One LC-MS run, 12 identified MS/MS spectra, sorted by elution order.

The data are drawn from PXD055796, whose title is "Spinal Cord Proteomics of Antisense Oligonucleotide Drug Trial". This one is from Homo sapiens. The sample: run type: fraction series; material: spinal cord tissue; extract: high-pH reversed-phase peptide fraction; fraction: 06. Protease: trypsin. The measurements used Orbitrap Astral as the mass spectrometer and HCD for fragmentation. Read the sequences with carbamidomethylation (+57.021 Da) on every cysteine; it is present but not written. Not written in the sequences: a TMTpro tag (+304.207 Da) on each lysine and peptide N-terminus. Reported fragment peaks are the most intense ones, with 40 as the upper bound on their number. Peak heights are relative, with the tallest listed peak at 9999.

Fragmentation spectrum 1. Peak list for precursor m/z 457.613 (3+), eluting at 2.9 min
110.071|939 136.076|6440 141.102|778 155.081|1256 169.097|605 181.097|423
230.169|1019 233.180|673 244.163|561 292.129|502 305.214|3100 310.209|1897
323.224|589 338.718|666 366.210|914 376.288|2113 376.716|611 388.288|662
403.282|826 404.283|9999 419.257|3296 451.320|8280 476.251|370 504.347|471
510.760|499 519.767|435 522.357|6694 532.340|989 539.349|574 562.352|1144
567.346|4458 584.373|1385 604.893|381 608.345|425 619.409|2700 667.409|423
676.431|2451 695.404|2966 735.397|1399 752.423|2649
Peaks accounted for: y1 +K at 451.320 | y2 +A at 522.357 | y3 +P at 619.409 | y3 2+ at 310.209 | y4 +G at 676.431 | y4 2+ at 338.718 | b1 +V at 404.283 | b2 +Y at 567.346 | b3 +Q at 695.404 | b4 +G at 752.423 | y2-H2O at 504.347 | b4-NH3 at 735.397 | a1 at 376.288 | a2 at 539.349 | a3 at 667.409 | internal PA-CO at 141.102 | internal GP at 155.081 | internal PA at 169.097 | internal YQ at 292.129 | Y immonium at 136.076 | tag ion at 305.214
Proposed sequence: VYQGPAK [near certain]
Chemical formula: C51[13C]14H105N11[15N]4O16; Bonds covered: 6 of 6; Source protein: Peroxisomal multifunctional enzyme type 2 (HSD17B4, P51659); Taxon: Homo sapiens; Residues the ladder does not order: none

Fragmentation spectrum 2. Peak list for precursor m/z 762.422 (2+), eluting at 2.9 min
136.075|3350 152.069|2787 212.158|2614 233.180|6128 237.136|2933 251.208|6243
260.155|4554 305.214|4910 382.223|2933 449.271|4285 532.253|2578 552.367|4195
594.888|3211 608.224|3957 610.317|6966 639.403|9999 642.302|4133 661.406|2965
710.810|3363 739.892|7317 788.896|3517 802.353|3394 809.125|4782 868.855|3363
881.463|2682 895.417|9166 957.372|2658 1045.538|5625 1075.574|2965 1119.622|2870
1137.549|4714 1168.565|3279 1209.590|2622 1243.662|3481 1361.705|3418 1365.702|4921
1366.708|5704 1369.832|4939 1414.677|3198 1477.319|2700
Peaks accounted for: y2 +TK at 552.367 | y3 +S at 639.403 | y6 +LYC at 1075.574 | b2 +SG at 449.271 | Y immonium at 136.075 | tag ion at 305.214
Proposed sequence: SGLYCSTK [very likely]
Chemical formula: C54[13C]14H112N12[15N]4O20S; Bonds covered: 3 of 7; Source protein: Growth factor receptor-bound protein 10 (GRB10, Q13322); Taxon: Homo sapiens; Residues the ladder does not order: S1-G2, L3-C5, T7-K8

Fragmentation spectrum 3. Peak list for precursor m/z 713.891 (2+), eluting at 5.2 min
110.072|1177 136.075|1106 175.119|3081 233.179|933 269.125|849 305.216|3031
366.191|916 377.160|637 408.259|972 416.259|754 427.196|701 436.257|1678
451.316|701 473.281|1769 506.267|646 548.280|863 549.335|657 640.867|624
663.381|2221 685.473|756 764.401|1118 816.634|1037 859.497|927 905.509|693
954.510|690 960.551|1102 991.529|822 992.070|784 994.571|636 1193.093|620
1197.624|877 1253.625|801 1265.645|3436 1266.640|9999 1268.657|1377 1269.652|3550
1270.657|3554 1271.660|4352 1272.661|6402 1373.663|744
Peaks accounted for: y1 +R at 175.119 | y3 +LQ at 416.259 | y4 +G at 473.281 | y6 +YQ at 764.401 | y8 +LN at 991.529 | b1 +M at 436.257 | b2 +L at 549.335 | b3 +N at 663.381 | b5 +YQ at 954.510 | a1 at 408.259 | Y immonium at 136.075 | tag ion at 305.216
Proposed sequence: MLNYQGLQR [near certain]
Chemical formula: C56[13C]7H104N16[15N]2O17S; Bonds covered: 6 of 8; Source protein: Galactocerebrosidase (GALC, P54803); Taxon: Homo sapiens; Residues the ladder does not order: Y4-Q5, L7-Q8

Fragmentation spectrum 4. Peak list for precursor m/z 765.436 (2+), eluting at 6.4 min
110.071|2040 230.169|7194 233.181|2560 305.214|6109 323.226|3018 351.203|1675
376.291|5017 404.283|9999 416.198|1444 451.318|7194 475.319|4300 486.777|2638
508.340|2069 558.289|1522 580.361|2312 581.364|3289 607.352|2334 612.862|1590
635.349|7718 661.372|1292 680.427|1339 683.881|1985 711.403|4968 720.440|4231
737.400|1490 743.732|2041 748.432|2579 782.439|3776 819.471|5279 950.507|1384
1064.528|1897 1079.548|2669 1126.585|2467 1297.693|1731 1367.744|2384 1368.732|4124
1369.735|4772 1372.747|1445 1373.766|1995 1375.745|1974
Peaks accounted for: y1 +K at 451.318 | y2 +E at 580.361 | y3 +M at 711.403 | y4 +A at 782.439 | y7 +ACI at 1126.585 | b1 +V at 404.283 | b2 +A at 475.319 | b3 +C at 635.349 | b4 +I at 748.432 | b5 +A at 819.471 | b6 +M at 950.507 | b7 +E at 1079.548 | a1 at 376.291 | a3 at 607.352 | a4 at 720.440 | internal ACIA at 416.198 | tag ion at 305.214
Proposed sequence: VACIAMEK [near certain]
Chemical formula: C54[13C]14H118N12[15N]4O18S2; Bonds covered: 7 of 7; Source protein: Peripheral plasma membrane protein CASK (CASK, O14936); Taxon: Homo sapiens; Residues the ladder does not order: none

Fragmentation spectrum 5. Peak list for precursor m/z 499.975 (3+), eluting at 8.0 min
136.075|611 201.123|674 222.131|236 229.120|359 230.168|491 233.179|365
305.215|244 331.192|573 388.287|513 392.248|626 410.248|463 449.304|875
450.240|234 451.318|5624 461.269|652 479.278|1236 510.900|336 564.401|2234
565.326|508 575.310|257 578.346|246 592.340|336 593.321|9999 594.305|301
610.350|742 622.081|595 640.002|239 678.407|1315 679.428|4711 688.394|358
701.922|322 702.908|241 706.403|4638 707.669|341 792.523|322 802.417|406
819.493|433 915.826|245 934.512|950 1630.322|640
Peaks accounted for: y1 +K at 451.318 | y2 +L at 564.401 | y3 +D at 679.428 | y4 +L at 792.523 | b1 +S at 392.248 | b2 +S at 479.278 | b3 +N at 593.321 | b4 +L at 706.403 | b5 +L at 819.493 | b6 +D at 934.512 | b2-H2O at 461.269 | b3-H2O at 575.310 | b4-H2O at 688.394 | a3 at 565.326 | a4 at 678.407 | internal LD-CO at 201.123 | internal LD at 229.120 | tag ion at 305.215
Proposed sequence: SSNLLDLK [near certain]
Chemical formula: C54[13C]14H118N12[15N]4O20; Bonds covered: 7 of 7; Source protein: Histone-arginine methyltransferase CARM1 (CARM1, Q86X55); Taxon: Homo sapiens; Residues the ladder does not order: none

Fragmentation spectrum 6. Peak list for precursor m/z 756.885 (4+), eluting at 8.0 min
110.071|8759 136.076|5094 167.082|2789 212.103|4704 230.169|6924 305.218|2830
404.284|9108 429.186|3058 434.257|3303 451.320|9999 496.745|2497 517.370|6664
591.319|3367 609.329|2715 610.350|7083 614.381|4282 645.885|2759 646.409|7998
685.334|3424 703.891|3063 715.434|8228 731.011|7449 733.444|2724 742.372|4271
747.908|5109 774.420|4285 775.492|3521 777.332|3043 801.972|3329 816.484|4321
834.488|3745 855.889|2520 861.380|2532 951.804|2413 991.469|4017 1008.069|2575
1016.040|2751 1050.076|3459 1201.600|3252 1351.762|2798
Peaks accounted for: y1 +K at 451.320 | y2 +Y at 614.381 | y3 +C at 774.420 | y5 +GC at 991.469 | y8 2+ +HQI at 685.334 | y15 3+ at 731.011 | b1 +V at 404.284 | b2 +L at 517.370 | b3 +E at 646.409 | b4 +S at 733.444 | b5 +T at 834.488 | b4-H2O at 715.434 | b5-H2O at 816.484 | internal PN at 212.103 | internal YHQ at 429.186 | H immonium at 110.071 | Y immonium at 136.076
Proposed sequence: VLESTPNNGYLYHQIGCCYK [near certain]
Chemical formula: C122[13C]14H208N30[15N]4O39S2; Bonds covered: 10 of 19; Source protein: Interferon-induced protein with tetratricopeptide repeats 3 (IFIT3, O14879); Taxon: Homo sapiens; Residues the ladder does not order: P6-Y12, H13-I15, G16-C17

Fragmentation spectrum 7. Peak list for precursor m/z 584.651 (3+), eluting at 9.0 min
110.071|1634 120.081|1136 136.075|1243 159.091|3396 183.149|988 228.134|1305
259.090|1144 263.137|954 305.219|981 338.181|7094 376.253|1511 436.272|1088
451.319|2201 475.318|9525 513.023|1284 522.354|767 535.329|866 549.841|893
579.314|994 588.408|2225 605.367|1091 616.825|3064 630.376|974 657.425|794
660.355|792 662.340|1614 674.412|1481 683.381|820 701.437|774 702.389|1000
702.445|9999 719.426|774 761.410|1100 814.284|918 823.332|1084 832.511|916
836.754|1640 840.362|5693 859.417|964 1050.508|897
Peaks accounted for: y2 +YR at 338.181 | y6 at 840.362 | y8 +PL at 1050.508 | b1 +A at 376.253 | b2 +V at 475.318 | b3 +L at 588.408 | b4 +N at 702.445 | y6-NH3 at 823.332 | internal LN at 228.134 | Y immonium at 136.075
Proposed sequence: AVLNPLCQVDYR [near certain]
Chemical formula: C71[13C]7H127N19[15N]2O22S; Bonds covered: 6 of 11; Residues the ladder does not order: P5-L6, C7-D10, Y11-R12

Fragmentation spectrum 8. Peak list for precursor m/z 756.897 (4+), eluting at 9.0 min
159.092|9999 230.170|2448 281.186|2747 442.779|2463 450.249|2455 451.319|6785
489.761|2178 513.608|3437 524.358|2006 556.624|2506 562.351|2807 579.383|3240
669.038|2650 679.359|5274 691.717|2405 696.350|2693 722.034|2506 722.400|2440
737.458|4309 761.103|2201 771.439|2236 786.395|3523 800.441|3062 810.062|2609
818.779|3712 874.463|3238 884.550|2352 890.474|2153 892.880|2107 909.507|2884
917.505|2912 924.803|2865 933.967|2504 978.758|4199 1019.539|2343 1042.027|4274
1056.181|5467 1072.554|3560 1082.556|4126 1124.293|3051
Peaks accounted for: y1 +K at 451.319 | y2 +Q at 579.383 | b2 +M[Oxidation]K at 884.550 | b2 2+ at 442.779 | b6 2+ at 722.400 | b8 2+ +VG at 800.441 | y2-NH3 at 562.351 | W immonium at 159.092
Proposed sequence: M[Oxidation]KPWFEVGDENSGWSAQK [very likely]
Chemical formula: C118[13C]21H209N27[15N]6O39S; Bonds covered: 5 of 17; Source protein: General vesicular transport factor p115 (USO1, O60763); Taxon: Homo sapiens; Residues the ladder does not order: M1-K2, P3-E6, V7-G8, D9-A16

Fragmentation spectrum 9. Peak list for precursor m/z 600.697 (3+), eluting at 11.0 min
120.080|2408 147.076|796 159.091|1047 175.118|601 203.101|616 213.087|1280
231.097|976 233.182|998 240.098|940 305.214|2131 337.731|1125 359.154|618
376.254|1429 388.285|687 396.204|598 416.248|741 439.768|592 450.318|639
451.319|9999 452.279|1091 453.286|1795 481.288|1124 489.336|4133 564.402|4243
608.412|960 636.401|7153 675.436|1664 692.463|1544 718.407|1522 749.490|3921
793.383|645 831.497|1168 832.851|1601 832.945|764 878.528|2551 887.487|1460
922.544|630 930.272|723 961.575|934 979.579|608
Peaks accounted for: y1 +K at 451.319 | y2 +L at 564.402 | y3 +Q at 692.463 | y5 +TE at 922.544 | b1 +A at 376.254 | b2 +L at 489.336 | b3 +F at 636.401 | b4 +L at 749.490 | b5 +E at 878.528 | b6 +T at 979.579 | y3-NH3 at 675.436 | b6-H2O at 961.575 | a3 at 608.412 | internal ET-CO at 203.101 | internal ET-H2O at 213.087 | internal ET at 231.097 | internal TEQ at 359.154 | F immonium at 120.080 | tag ion at 305.214
Proposed sequence: ALFLETEQLK [near certain]
Chemical formula: C71[13C]14H140N14[15N]4O23; Bonds covered: 9 of 9; Source protein: CD166 antigen (ALCAM, Q13740); Taxon: Homo sapiens; Residues the ladder does not order: none

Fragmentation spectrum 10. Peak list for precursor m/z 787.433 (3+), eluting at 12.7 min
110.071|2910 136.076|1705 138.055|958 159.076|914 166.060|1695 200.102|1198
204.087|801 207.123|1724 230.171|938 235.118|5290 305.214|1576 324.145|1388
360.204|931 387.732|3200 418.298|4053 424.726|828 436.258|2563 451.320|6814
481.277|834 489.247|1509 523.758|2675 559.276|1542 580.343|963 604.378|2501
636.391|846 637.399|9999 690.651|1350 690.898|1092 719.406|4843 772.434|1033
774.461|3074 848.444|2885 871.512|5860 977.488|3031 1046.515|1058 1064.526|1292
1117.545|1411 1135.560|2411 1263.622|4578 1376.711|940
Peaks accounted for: y1 +K at 451.320 | y2 +W at 637.399 | y3 +H at 774.461 | y3 2+ at 387.732 | y4 +P at 871.512 | y4 2+ at 436.258 | b1 +L at 418.298 | b2 +W at 604.378 | b3 +D at 719.406 | b4 +E at 848.444 | b5 +E at 977.488 | b6 +S at 1064.526 | b7 +A at 1135.560 | b8 +Q at 1263.622 | b9 +L at 1376.711 | b6-H2O at 1046.515 | b7-H2O at 1117.545 | internal SA at 159.076 | internal AQ at 200.102 | internal PH-CO at 207.123 | internal PH at 235.118 | internal HW at 324.145 | H immonium at 110.071 | tag ion at 305.214
Proposed sequence: LWDEESAQLLPHWK [near certain]
Chemical formula: C98[13C]14H168N22[15N]4O29; Bonds covered: 13 of 13; Source protein: Protein phosphatase Slingshot homolog 3 (SSH3, Q8TE77); Taxon: Homo sapiens; Residues the ladder does not order: none

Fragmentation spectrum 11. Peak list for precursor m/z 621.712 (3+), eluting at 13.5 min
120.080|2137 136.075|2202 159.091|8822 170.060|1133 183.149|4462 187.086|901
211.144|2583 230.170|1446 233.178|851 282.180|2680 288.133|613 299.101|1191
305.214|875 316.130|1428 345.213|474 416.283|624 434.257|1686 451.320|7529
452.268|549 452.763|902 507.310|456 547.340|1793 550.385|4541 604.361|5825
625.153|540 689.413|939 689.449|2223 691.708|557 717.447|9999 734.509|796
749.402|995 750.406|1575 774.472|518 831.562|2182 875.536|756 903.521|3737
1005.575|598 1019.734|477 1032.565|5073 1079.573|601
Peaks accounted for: y1 +K at 451.320 | y2 +V at 550.385 | y4 +LA at 734.509 | y5 +P at 831.562 | y5 2+ at 416.283 | b1 +E at 434.257 | b2 +L at 547.340 | b3 +G at 604.361 | b4 +I at 717.447 | b5 +W at 903.521 | b6 +E at 1032.565 | a4 at 689.449 | a5 at 875.536 | internal PL-CO at 183.149 | internal PL at 211.144 | internal PLA at 282.180 | internal WE-CO at 288.133 | internal WE at 316.130 | W immonium at 159.091 | tag ion at 305.214
Proposed sequence: ELGIWEPLAVK [near certain]
Chemical formula: C76[13C]14H145N15[15N]4O22; Bonds covered: 9 of 10; Source protein: T-complex protein 1 subunit gamma (CCT3, P49368); Taxon: Homo sapiens; Residues the ladder does not order: L8-A9

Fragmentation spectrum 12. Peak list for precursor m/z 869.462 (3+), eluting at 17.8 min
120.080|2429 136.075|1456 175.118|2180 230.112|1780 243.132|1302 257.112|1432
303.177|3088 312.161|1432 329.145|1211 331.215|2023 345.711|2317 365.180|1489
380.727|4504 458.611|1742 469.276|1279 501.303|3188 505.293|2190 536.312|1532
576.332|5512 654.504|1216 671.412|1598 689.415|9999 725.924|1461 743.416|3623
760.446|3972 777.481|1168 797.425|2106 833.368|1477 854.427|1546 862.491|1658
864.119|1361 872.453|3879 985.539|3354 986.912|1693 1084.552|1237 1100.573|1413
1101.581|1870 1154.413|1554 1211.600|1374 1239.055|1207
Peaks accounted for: y1 +R at 175.118 | y2 +Q at 303.177 | y6 at 743.416 | y7 +E at 872.453 | y8 +L at 985.539 | y9 +D at 1100.573 | b2 +AE at 505.293 | b3 +A at 576.332 | b4 +L at 689.415 | b5 +A at 760.446 | y10-H2O at 1211.600 | b4-H2O at 671.412 | internal SAA at 230.112 | internal LE at 243.132 | internal EQA at 329.145 | F immonium at 120.080 | y9 iso1 at 1101.581
Proposed sequence: AEALAQISAAFEDLEQALQQR [near certain]
Chemical formula: C107[13C]7H185N29[15N]2O38; Bonds covered: 10 of 20; Source protein: Tripartite motif-containing protein 3 (TRIM3, O75382); Taxon: Homo sapiens; Residues the ladder does not order: A1-E2, Q6-E12, Q16-Q19